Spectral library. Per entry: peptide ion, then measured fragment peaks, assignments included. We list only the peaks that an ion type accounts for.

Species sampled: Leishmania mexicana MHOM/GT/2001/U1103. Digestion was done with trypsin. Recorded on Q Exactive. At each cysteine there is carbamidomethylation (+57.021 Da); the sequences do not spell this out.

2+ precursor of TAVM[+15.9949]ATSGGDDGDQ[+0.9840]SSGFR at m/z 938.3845
145.098; 18 (a2),
173.092; 53 (b2),
175.119; 24 (y1),
191.086; 7 (int. M[+15.9949]A-CO),
219.080; 30 (int. M[+15.9949]A),
247.112; 24 (int. VM[+15.9949]),
254.150; 11 (b3-H2O),
272.161; 46 (b3),
318.148; 16 (int. AVM[+15.9949]),
401.184; 7 (b4-H2O),
419.198; 28 (b4),
466.236; 3 (y4),
553.273; 31 (y5),
682.318; 63 (y6),
854.365; 78 (y8),
969.388; 41 (y9),
1084.421; 9 (y10),
1141.439; 26 (y11),
1198.462; 81 (y12),
1285.495; 100 (y13),
1368.538; 5 (y14-H2O),
1386.539; 82 (y14),
1439.555; 10 (y15-H2O),
1440.570; 10 (y15-H2O+i),
1457.576; 68 (y15)
Conf.: 99%

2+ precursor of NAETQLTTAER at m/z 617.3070
86.097; 94 (L/I immonium),
87.056; 3 (a1),
101.071; 8 (Q immonium),
102.055; 33 (E immonium),
112.087; 6 (R-NH3 immonium),
158.093; 100 (a2),
169.061; 16 (b2-NH3),
175.119; 70 (y1),
185.091; 13 (int. TT-H2O),
186.088; 79 (b2),
203.102; 12 (int. TT),
230.113; 4 (int. TQ),
298.102; 7 (b3-NH3),
315.130; 30 (b3),
375.197; 7 (y3),
476.247; 18 (y4),
577.294; 67 (y5),
690.376; 60 (y6),
801.411; 3 (y7-NH3),
818.439; 34 (y7),
919.482; 67 (y8),
1048.525; 39 (y9)
Conf.: 99%